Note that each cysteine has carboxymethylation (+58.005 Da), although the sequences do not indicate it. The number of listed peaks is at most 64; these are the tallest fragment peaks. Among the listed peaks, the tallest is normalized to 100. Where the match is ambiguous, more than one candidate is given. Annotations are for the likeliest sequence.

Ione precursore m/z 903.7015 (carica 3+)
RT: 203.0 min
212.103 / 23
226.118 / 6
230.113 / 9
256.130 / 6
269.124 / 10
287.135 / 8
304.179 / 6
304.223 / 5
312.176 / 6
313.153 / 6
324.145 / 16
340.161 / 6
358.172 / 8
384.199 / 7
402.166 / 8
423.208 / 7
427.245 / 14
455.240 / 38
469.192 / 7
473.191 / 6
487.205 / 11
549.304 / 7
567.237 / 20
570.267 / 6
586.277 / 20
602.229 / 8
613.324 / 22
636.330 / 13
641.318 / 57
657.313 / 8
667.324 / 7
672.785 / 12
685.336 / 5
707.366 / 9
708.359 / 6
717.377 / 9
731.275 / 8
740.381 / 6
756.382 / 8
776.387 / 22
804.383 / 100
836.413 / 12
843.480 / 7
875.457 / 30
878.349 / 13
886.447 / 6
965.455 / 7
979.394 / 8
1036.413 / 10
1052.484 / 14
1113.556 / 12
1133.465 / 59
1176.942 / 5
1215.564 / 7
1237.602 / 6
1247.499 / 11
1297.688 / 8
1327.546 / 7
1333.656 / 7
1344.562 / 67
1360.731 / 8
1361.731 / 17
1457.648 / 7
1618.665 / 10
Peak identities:
m/z 212.103: b3-H2O
m/z 230.113: b3
m/z 256.130: internal-PGT
m/z 269.124: b4-H2O
m/z 287.135: b4
m/z 312.176: y2
m/z 340.161: b5-H2O
m/z 358.172: b5
m/z 473.191: y3
m/z 567.237: y9++
m/z 602.229: y4
m/z 672.785: y11++
m/z 731.275: y5
m/z 878.349: y6
m/z 979.394: y7
m/z 1036.413: y8
m/z 1133.465: y9
m/z 1247.499: y10
m/z 1327.546: y11-NH3
m/z 1344.562: y11
m/z 1457.648: y12
m/z 1618.665: y13
Call: SAAGATEDGACVCLPNPGTFEECHR (0.99)
Modified residues: only the fixed ones
Elemental formula: C109H165N31O44S3
Theoretical neutral mass: 2708.0789 Da
Share of listed intensity explained: 36%
Cleavages seen: 15 of 24
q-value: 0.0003
Source protein: Mitochondrial import receptor subunit TOM40 homolog (TOMM40, U3BA11)
Species: Callithrix jacchus
Precursor neutral mass: 2708.083 Da
Order not fixed by the main ion series: S1-A3, T6-V12, H24-R25

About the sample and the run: Species listed for the study: Callithrix jacchus and Mus musculus. The sample: health: normal; time: adult; extract: postsynaptic density fraction. Proteolysis: trypsin. Fragment spectra were generated by HCD and measured on Q Exactive HF-X.